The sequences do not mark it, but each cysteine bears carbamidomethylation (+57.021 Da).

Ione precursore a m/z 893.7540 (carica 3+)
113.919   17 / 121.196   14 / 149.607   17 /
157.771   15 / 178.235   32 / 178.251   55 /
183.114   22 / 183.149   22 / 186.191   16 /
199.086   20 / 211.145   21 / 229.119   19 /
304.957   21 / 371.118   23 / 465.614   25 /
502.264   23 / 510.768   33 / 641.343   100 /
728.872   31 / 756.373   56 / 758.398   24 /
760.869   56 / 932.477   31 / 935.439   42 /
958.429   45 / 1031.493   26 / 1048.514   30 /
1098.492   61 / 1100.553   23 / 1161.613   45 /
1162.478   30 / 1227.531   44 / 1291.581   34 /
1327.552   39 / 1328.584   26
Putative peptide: IGNNDIGHNLLQVEGM[+15.9949]SDN[+0.9840]GYVFR
Confidence: 0.90
Formula: C114H175N33O40S
Monoisotopic mass: 2678.2395 Da
Bond coverage: 7 of 23
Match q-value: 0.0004
Protein: C-type LECtin (hrg-11.2, Q19853)
Location: 294-317
Precursor neutral mass: 2678.240 Da
Labelled peaks: y5 641.343; y10-CH4SO 1098.492; y6 756.373; b11 1161.613; y8 958.429; y11-CH4SO 1227.531; b9 935.439; b10 1048.514; y10 1162.478; b10-NH3 1031.493

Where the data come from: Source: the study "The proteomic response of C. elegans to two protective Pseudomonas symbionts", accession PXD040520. Origin (species): Caenorhabditis elegans. Experimental condition: material: whole body; genotype: wild type; treatment: Pseudomonas lurida MYb11; time: 12 h post L4 (young adult); medium: peptone-free medium plates. Enzymatic digestion was performed using trypsin. Spectra were recorded on Orbitrap Fusion Lumos using HCD fragmentation.